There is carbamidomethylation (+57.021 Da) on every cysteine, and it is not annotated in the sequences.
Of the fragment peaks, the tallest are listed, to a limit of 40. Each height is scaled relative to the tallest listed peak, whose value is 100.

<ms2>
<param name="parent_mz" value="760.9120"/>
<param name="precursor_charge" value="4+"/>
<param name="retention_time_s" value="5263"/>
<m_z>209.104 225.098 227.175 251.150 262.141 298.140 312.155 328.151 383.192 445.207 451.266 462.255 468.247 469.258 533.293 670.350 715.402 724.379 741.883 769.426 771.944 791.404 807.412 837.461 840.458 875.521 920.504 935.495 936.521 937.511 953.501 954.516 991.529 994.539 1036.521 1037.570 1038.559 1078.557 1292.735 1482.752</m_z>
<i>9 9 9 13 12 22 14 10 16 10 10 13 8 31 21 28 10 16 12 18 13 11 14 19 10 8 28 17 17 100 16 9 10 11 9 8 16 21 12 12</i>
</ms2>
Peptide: none found
Observed mass: 3039.619 Da

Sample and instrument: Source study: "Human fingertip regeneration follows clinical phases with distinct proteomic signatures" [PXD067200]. Source organism: Homo sapiens. Recorded for this sample: material: wound fluid; clinical group: fingertip amputation wound; treatment: silicone finger cap. The digest was prepared with trypsin. Spectrometer: Q Exactive HF.